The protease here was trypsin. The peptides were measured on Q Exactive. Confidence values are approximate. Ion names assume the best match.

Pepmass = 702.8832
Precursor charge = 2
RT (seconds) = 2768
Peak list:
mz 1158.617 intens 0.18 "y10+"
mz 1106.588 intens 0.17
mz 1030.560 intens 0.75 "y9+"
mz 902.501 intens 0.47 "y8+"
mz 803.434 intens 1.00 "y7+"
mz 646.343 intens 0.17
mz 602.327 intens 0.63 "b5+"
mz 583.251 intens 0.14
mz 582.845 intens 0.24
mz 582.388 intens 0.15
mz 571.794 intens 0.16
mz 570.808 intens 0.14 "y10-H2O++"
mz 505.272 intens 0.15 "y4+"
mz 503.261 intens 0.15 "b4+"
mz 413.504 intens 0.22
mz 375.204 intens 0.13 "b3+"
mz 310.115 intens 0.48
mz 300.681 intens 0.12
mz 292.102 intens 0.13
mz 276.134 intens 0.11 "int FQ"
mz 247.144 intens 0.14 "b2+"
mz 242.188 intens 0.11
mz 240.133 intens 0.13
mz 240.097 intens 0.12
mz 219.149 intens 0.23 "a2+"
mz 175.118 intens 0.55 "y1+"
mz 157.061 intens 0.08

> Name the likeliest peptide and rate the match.
VFQQVVQASKDR 99%

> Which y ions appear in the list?
y1, y4, y7, y8, y9 and y10.

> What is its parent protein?
Plasminogen activator inhibitor 1 (Serpine1, P22777), residues 42 to 53.

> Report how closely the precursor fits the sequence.
From the calculated m/z, 702.8833, an error of -0.2 ppm follows.

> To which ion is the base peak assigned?
m/z: 803.434 | Ion: y7+ | Description: the last 7 residues (VQASKDR), charge 1+